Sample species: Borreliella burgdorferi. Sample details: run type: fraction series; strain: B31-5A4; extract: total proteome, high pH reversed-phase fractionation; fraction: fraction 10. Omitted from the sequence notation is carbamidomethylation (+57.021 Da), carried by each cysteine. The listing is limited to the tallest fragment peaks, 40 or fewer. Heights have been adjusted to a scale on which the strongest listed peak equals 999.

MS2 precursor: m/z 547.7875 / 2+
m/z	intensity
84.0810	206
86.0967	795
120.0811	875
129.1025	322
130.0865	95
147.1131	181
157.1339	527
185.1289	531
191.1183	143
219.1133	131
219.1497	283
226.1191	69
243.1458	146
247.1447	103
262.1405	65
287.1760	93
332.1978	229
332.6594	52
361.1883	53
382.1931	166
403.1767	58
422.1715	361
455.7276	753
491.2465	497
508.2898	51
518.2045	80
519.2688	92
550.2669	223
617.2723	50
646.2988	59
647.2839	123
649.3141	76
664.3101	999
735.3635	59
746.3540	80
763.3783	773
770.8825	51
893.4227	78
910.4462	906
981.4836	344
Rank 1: LAFVNKCDK
Reliability: 0.99
Mods: only the fixed ones; Formula: C48H79N13O14S; Monoisotopic mass: 1093.5590 Da; Share of listed intensity explained: 95%; Bonds covered: 8 of 8; Measured neutral mass: 1093.560 Da
Labelled peaks:
* 84.0810 = Imm-K-NH3
* 86.0967 = Imm-L/I
* 120.0811 = Imm-F
* 129.1025 = y1-H2O
* 130.0865 = y1-NH3
* 147.1131 = y1
* 157.1339 = a2
* 185.1289 = b2
* 191.1183 = int AF-CO
* 219.1133 = int AF
* 219.1497 = int FV-CO
* 243.1458 = int NK
* 247.1447 = int FV
* 262.1405 = y2
* 332.1978 = b3
* 332.6594 = y5²⁺
* 361.1883 = int FVN
* 382.1931 = y6²⁺
* 403.1767 = int NKC
* 422.1715 = y3
* 455.7276 = y7²⁺
* 491.2465 = y8²⁺
* 518.2045 = int NKCD
* 550.2669 = y4
* 646.2988 = y5-H2O
* 647.2839 = y5-NH3
* 664.3101 = y5
* 746.3540 = y6-NH3
* 763.3783 = y6
* 893.4227 = y7-NH3
* 910.4462 = y7
* 981.4836 = y8